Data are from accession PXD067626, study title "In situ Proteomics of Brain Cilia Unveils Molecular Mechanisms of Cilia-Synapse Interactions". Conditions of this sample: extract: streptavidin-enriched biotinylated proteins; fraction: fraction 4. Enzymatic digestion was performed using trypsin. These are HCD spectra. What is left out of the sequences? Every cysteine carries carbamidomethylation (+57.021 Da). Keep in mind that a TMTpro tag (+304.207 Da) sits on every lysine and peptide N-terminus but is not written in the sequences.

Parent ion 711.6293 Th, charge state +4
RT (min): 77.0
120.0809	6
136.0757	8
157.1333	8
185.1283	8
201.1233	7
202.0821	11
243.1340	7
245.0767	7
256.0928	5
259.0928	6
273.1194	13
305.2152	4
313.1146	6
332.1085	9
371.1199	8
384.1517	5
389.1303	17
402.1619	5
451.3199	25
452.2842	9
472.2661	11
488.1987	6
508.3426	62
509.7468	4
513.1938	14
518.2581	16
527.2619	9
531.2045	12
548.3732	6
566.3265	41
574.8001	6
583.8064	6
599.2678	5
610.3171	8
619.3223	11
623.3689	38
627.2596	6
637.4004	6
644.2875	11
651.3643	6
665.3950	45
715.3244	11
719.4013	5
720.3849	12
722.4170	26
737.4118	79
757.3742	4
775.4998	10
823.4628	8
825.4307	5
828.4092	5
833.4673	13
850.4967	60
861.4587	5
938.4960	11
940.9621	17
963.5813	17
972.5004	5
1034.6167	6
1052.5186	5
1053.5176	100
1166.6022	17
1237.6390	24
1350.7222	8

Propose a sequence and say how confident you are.
FNVGTDDIAIEESNAIINDGK - almost certain, 99%

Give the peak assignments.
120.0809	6 [imm(F)]
136.0757	8 [?]
157.1333	8 [internal-IA-28]
185.1283	8 [internal-IA]
201.1233	7 [?]
202.0821	11 [internal-SN]
243.1340	7 [internal-IE]
245.0767	7 [?]
256.0928	5 [?]
259.0928	6 [internal-EE]
273.1194	13 [internal-SNA]
305.2152	4 [intact tag]
313.1146	6 [?]
332.1085	9 [internal-TDD]
371.1199	8 [?]
384.1517	5 [?]
389.1303	17 [internal-GTDD]
402.1619	5 [internal-ESNA]
451.3199	25 [y1]
452.2842	9 [b1]
472.2661	11 [?]
488.1987	6 [?]
508.3426	62 [y2]
509.7468	4 [?]
513.1938	14 [?]
518.2581	16 [?]
527.2619	9 [?]
531.2045	12 [?]
548.3732	6 [?]
566.3265	41 [b2]
574.8001	6 [?]
583.8064	6 [?]
599.2678	5 [?]
610.3171	8 [?]
619.3223	11 [?]
623.3689	38 [y3]
627.2596	6 [?]
637.4004	6 [a3]
644.2875	11 [?]
651.3643	6 [?]
665.3950	45 [b3]
715.3244	11 [?]
719.4013	5 [y4-18]
720.3849	12 [y4-17]
722.4170	26 [b4]
737.4118	79 [y4]
757.3742	4 [?]
775.4998	10 [?]
823.4628	8 [b5]
825.4307	5 [?]
828.4092	5 [?]
833.4673	13 [y5-17]
850.4967	60 [y5]
861.4587	5 [?]
938.4960	11 [b6]
940.9621	17 [?]
963.5813	17 [y6]
972.5004	5 [?]
1034.6167	6 [y7]
1052.5186	5 [?]
1053.5176	100 [b7]
1166.6022	17 [b8]
1237.6390	24 [b9]
1350.7222	8 [b10]

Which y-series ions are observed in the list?
y1, y2, y3, y4, y5, y6 and y7.

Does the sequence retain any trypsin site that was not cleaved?
None.

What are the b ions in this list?
b1, b2, b3, b4, b5, b6, b7, b8, b9 and b10.

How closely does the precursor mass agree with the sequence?
The computed m/z is 711.6284; the error is therefore +1.2 ppm.